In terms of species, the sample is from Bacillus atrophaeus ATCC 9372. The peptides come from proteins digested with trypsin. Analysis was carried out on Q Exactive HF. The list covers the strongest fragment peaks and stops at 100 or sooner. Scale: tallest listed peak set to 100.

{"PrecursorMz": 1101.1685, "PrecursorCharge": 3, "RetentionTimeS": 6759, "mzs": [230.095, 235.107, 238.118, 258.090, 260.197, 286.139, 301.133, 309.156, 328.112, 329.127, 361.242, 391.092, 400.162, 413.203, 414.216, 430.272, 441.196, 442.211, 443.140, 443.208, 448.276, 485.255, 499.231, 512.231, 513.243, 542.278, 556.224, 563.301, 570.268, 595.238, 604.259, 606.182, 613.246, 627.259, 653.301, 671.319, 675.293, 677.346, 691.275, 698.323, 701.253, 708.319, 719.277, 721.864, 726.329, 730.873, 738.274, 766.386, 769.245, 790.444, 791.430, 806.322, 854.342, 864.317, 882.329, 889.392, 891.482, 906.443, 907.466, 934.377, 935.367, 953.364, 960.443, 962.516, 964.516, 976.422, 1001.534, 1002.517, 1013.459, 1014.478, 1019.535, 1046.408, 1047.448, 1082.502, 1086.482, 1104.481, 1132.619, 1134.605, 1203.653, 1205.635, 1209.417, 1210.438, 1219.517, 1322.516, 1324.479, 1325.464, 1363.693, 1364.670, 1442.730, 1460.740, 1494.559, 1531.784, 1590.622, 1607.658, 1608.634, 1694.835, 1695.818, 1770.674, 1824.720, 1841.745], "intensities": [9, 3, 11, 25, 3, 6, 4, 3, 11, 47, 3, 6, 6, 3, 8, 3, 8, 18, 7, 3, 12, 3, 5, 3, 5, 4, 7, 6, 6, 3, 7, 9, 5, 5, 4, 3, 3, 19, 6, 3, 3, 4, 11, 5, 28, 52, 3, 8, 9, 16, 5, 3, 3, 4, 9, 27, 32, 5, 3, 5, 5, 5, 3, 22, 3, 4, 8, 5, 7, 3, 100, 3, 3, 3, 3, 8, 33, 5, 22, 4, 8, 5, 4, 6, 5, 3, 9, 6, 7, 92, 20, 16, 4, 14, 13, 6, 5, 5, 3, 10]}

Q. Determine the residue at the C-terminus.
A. Lysine (K)

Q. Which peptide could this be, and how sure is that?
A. AVDPDDIYSQDC(+57.02)DIYAPC(+57.02)ALGATINDSTIK 99%

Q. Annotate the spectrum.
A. 230.10 PC(+57.02)-CO internal | 235.11 YA internal | 258.09 PC(+57.02) internal | 260.20 y2 | 286.14 b3 | 328.11 DPD internal | 329.13 APC(+57.02) internal | 361.24 y3 | 391.09 DC(+57.02)D internal | 400.16 APC(+57.02)A internal | 430.27 y4-H2O | 441.20 PDDI internal | 442.21 PC(+57.02)AL internal | 443.14 DPDD internal | 448.28 y4 | 499.23 PC(+57.02)ALG internal | 563.30 y5 | 570.27 PC(+57.02)ALGA internal | 595.24 b6-H2O | 604.26 PDDIY internal | 613.25 b6 | 677.35 y6 | 708.32 b7-H2O | 721.86 y14-H2O²⁺ | 726.33 b7 | 730.87 y14²⁺ | 766.39 y15²⁺ | 889.39 b8 | 891.48 y8 | 962.52 y9 | 976.42 b9 | 1001.53 y10-H2O | 1002.52 y10-NH3 | 1019.54 y10 | 1086.48 b10-H2O | 1104.48 b10 | 1132.62 y11 | 1203.65 y12 | 1219.52 b11 | 1363.69 y13 | 1442.73 y14-H2O | 1460.74 y14 | 1494.56 b13 | 1531.78 y15 | 1590.62 b14-NH3 | 1607.66 b14 | 1694.84 y16 | 1824.72 b16-NH3 | 1841.75 b16

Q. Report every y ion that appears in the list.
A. y2, y3, y4, y5, y6, y8, y9, y10, y11, y12, y13, y14, y15 and y16.

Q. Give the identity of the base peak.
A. The ion at m/z 1019.535 is y10, corresponding to the last 10 residues (GATINDSTIK), charge 1+.